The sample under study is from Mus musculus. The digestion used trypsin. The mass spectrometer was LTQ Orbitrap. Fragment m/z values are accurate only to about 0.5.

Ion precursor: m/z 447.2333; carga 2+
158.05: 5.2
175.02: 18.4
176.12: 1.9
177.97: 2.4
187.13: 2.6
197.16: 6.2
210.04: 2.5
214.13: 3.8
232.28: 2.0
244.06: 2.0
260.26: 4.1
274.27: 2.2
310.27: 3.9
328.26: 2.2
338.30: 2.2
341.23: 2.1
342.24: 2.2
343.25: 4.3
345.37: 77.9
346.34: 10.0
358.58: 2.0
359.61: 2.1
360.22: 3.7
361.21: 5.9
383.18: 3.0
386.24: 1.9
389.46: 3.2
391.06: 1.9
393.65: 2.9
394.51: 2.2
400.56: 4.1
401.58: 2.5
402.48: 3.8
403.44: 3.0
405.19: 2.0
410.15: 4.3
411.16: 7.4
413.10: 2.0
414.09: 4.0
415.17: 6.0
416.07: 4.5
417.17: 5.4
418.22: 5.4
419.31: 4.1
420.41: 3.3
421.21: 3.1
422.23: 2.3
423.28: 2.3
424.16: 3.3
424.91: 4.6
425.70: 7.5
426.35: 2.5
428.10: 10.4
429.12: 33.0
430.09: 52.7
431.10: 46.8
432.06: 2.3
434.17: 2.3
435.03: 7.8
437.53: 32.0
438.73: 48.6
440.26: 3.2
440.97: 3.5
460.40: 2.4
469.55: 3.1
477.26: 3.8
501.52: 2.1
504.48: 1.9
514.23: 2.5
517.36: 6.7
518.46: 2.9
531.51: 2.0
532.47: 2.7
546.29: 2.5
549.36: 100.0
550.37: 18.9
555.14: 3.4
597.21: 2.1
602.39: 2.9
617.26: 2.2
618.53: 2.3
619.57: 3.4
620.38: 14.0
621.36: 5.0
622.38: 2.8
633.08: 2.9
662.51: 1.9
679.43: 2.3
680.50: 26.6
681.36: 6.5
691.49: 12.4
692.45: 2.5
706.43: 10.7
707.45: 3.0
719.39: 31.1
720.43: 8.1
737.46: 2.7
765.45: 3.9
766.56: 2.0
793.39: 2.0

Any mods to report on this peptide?
No reportable modification.

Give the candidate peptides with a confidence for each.
GRYGDAVR
Estimated confidence: 0.99

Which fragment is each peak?
b5 549.36, y3 345.37, b7 719.39, y6 680.50, b5 iso1 550.37, y1 175.02, b6 620.38, a7 691.49, b7 iso1 720.43, y5 517.36, y6 iso1 681.36, b2-NH3 197.16, b6 iso1 621.36, b2 214.13, b3-NH3 360.22, y5 iso1 518.46, b6-H2O 602.39, y4 460.40, y2 274.27, y3-NH3 328.26

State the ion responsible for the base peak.
m/z: 549.36 | Ion: b5 | Description: the first 5 residues (GRYGD), charge 1+